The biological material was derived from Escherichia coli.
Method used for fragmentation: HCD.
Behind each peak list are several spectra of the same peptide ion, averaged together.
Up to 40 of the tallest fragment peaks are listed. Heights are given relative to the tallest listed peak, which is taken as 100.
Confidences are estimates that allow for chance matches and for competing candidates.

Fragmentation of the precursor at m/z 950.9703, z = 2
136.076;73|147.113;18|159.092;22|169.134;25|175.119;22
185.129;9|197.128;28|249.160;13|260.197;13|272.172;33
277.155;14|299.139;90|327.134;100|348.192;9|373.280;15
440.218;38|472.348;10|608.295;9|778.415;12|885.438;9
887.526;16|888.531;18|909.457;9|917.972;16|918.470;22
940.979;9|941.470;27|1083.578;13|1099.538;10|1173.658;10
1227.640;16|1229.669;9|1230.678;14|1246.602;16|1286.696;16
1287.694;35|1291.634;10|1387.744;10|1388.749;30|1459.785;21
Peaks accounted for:
175.119  y1 +R
885.438  y7
1099.538  y9 +DV
1246.602  y10 +F
778.415  y13^2 +PVI
Rank 1: SGNSPVIFDVTHALQC[Carbamidomethyl]R
Conf.: 0.90
Modified residues: carbamidomethylation on C16; Matched intensity: 8%; Bond coverage: 5 of 16; Source protein: 2-dehydro-3-deoxyphosphooctonate aldolase (kdsA, P0A715)